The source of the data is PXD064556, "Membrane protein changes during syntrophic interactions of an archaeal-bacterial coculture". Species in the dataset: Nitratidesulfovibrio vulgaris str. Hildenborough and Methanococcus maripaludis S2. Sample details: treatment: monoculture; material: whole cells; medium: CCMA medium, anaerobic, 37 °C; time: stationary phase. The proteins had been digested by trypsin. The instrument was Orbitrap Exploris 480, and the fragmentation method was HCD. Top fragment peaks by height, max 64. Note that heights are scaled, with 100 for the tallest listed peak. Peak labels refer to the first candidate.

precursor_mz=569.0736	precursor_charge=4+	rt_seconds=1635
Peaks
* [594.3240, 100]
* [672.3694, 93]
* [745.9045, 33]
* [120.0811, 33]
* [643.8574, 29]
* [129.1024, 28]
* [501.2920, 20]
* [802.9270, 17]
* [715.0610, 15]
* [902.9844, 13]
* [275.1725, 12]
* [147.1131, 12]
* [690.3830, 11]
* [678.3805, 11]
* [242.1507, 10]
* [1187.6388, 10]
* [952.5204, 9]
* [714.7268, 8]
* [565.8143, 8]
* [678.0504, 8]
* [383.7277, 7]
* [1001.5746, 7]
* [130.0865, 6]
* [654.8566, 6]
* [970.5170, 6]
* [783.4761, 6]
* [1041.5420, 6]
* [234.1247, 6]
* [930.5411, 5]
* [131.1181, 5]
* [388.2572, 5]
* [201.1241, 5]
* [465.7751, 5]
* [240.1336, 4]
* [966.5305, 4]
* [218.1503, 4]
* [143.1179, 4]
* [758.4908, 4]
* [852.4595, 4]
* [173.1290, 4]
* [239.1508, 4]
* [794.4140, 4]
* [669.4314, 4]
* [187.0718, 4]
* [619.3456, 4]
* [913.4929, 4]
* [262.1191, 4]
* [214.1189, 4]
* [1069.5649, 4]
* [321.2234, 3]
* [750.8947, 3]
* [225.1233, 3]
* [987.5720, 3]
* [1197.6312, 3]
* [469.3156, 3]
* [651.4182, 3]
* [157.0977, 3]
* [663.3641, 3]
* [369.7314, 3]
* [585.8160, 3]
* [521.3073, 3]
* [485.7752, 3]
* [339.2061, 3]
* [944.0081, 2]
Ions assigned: 147.11 -> y1 | 218.15 -> y2 | 275.17 -> y3 | 388.26 -> y4 | 758.49 -> y7 | 1001.57 -> y10 | 501.29 -> y10^2+ | 565.81 -> y11^2+ | 1187.64 -> y12 | 594.32 -> y12^2+ | 643.86 -> y13^2+ | 745.90 -> y15^2+ | 802.93 -> y16^2+ | 852.46 -> y17^2+ | 902.98 -> y18^2+ | 952.52 -> y19^2+ | 678.05 -> y20^3+ | 242.15 -> b2 | 469.32 -> b4 | 669.43 -> b6 | 783.48 -> b7 | 930.54 -> b8 | 465.78 -> b8^2+ | 987.57 -> b9 | 672.37 -> b13^2+ | 129.10 -> y1-18 | 130.09 -> y1-17 | 201.12 -> y2-17 | 585.82 -> y12-17^2+ | 794.41 -> y16-17^2+ | 944.01 -> y19-17^2+ | 225.12 -> b2-17 | 651.42 -> b6-18 | 383.73 -> b7-17^2+ | 485.78 -> b9-17^2+ | 663.36 -> b13-18^2+ | 157.10 -> GV internal | 187.07 -> GE internal | 214.12 -> VN internal | 234.12 -> NF-28 internal | 262.12 -> NF internal | 120.08 -> F immonium | 678.38 -> y20^3+ isotope
Hits:
1) IQKVTVNFGVGEAGDRLTIGAK (prob. 99%)
Mods: none | Formula: C100H169N29O31 | Theoretical neutral mass: 2272.2539 Da | Precursor error: +5.0 ppm | Matched intensity: 84% | Bonds covered: 17 of 21 | Taxon: Methanococcus maripaludis | Order not fixed by the main ion series: I1-Q2, G14-D15, R16-T18